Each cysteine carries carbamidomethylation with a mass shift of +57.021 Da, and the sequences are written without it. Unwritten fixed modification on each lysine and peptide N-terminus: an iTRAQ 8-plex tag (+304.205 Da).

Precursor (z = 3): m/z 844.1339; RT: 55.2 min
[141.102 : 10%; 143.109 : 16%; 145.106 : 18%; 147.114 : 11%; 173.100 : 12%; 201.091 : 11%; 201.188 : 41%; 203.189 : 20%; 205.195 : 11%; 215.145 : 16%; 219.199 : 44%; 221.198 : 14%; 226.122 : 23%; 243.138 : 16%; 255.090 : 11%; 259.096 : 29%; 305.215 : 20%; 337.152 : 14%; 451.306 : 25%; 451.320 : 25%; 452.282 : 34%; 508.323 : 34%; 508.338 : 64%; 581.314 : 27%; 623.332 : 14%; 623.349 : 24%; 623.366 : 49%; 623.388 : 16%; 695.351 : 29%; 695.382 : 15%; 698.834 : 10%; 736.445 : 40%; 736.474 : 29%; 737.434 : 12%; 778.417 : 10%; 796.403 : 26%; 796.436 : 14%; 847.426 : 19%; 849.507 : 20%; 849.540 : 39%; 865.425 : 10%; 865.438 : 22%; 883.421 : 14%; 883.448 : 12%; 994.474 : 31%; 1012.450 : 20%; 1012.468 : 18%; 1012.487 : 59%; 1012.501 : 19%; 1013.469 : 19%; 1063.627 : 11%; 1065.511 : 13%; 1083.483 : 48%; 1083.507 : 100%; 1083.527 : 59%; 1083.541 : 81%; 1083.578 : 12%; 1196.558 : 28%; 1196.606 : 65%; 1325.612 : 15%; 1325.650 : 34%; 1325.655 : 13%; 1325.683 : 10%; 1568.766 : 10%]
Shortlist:
1. FENTSEALEAATLLIDGK	secure
Modifications: only the fixed ones; Calculated mass: 2529.3788 Da; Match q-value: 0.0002; Neutral mass: 2529.380 Da; Order not fixed by the main ion series: N3-T4, A10-T12
Annotation:
[141.102 : 10% "unassigned"; 143.109 : 16% "unassigned"; 145.106 : 18% "unassigned"; 147.114 : 11% "unassigned"; 173.100 : 12% "unassigned"; 201.091 : 11% "unassigned"; 201.188 : 41% "unassigned"; 203.189 : 20% "unassigned"; 205.195 : 11% "unassigned"; 215.145 : 16% "unassigned"; 219.199 : 44% "unassigned"; 221.198 : 14% "unassigned"; 226.122 : 23% "unassigned"; 243.138 : 16% "unassigned"; 255.090 : 11% "unassigned"; 259.096 : 29% "unassigned"; 305.215 : 20% "whole tag"; 337.152 : 14% "unassigned"; 451.306 : 25% "unassigned"; 451.320 : 25% "y1"; 452.282 : 34% "b1"; 508.323 : 34% "unassigned"; 508.338 : 64% "y2"; 581.314 : 27% "b2"; 623.332 : 14% "unassigned"; 623.349 : 24% "unassigned"; 623.366 : 49% "y3"; 623.388 : 16% "unassigned"; 695.351 : 29% "unassigned"; 695.382 : 15% "unassigned"; 698.834 : 10% "unassigned"; 736.445 : 40% "y4"; 736.474 : 29% "unassigned"; 737.434 : 12% "unassigned"; 778.417 : 10% "b4-H2O"; 796.403 : 26% "b4"; 796.436 : 14% "unassigned"; 847.426 : 19% "unassigned"; 849.507 : 20% "unassigned"; 849.540 : 39% "y5"; 865.425 : 10% "unassigned"; 865.438 : 22% "b5-H2O"; 883.421 : 14% "unassigned"; 883.448 : 12% "b5"; 994.474 : 31% "b6-H2O"; 1012.450 : 20% "unassigned"; 1012.468 : 18% "unassigned"; 1012.487 : 59% "b6"; 1012.501 : 19% "unassigned"; 1013.469 : 19% "unassigned"; 1063.627 : 11% "unassigned"; 1065.511 : 13% "b7-H2O"; 1083.483 : 48% "unassigned"; 1083.507 : 100% "unassigned"; 1083.527 : 59% "b7"; 1083.541 : 81% "unassigned"; 1083.578 : 12% "unassigned"; 1196.558 : 28% "unassigned"; 1196.606 : 65% "b8"; 1325.612 : 15% "unassigned"; 1325.650 : 34% "unassigned"; 1325.655 : 13% "b9"; 1325.683 : 10% "unassigned"; 1568.766 : 10% "b12"]

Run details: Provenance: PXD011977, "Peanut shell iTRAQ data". Taxonomy: Arachis hypogaea. Sample details: run type: fraction series; material: shell; extract: high-pH reversed-phase peptide fraction; itraq channels: mixed treatment conditions. Digestion enzyme: trypsin. Acquired on TripleTOF 5600.